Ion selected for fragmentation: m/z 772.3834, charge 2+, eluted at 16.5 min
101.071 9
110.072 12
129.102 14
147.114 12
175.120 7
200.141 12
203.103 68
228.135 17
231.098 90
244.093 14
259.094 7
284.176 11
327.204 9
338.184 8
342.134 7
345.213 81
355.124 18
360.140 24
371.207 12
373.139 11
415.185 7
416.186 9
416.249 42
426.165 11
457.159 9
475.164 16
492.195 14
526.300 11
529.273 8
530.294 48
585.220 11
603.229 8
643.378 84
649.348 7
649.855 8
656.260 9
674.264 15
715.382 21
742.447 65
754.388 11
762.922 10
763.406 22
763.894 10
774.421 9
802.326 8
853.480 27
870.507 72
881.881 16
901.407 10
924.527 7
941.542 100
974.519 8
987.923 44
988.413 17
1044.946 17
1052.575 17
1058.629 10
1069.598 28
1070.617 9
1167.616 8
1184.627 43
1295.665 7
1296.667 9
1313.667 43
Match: TEEDQAQVLNAPTK, 99%
Chemical formula: C64H106N18O26; Monoisotopic mass: 1542.7526 Da; Mass error: -0.2 ppm; Intensity explained: 75%; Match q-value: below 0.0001; Taxon: Cellulophaga lytica; Precursor neutral mass: 1542.752 Da; Residues whose order the peaks leave open: T1-E2, P12-T13
Fragment assignments: 101.071: immonium Q, 129.102: y(1)-18, 147.114: y(1), 200.141: int(QV-28), 203.103: a(2), 228.135: int(QV), 231.098: b(2), 244.093: int(DQ), 259.094: int(EE), 327.204: y(3)-18, 342.134: b(3)-18, 345.213: y(3), 360.140: b(3), 416.249: y(4), 457.159: b(4)-18, 475.164: b(4), 526.300: y(10)-18^2+, 530.294: y(5), 585.220: b(5)-18, 603.229: b(5), 643.378: y(6), 656.260: b(6)-18, 674.264: b(6), 742.447: y(7), 802.326: b(7), 853.480: y(8)-17, 870.507: y(8), 924.527: y(9)-17, 941.542: y(9), 1052.575: y(10)-17, 1069.598: y(10), 1167.616: y(11)-17, 1184.627: y(11), 1295.665: y(12)-18, 1296.667: y(12)-18 isotope, 1313.667: y(12)

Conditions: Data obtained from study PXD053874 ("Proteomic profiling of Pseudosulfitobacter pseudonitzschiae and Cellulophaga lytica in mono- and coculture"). Species listed for the study: Cellulophaga lytica and Pseudosulfitobacter pseudonitzschiae. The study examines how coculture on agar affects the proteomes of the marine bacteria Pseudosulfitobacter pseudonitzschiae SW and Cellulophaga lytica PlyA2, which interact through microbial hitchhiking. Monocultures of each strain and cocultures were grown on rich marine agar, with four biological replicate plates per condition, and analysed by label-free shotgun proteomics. The sample: material: cells from agar colonies; medium: RMAR agar (1.2% agar). Proteins were digested with trypsin. Peptides were fragmented with HCD and the spectra were recorded on Orbitrap Exploris 480.